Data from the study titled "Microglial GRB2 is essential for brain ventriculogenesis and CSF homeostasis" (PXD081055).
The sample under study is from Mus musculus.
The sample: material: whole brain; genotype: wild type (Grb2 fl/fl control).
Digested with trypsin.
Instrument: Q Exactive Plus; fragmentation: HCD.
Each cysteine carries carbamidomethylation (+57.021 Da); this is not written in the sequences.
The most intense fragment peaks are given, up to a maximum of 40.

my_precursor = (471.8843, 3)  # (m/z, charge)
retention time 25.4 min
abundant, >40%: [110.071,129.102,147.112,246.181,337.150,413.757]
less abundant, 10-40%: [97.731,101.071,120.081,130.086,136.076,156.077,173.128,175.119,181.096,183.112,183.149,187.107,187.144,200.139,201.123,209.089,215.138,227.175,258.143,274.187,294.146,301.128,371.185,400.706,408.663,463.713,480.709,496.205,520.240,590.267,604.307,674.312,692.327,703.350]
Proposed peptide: EPQVSTTTHYNH (55%)
Precursor neutral mass: 1412.631 Da
Matched peaks: 110.07 (Imm-H); 337.15 (b3-H2O); 156.08 (y1); 101.07 (Imm-Q); 136.08 (Imm-Y); 209.09 (b2-H2O); 480.71 (y8 2+)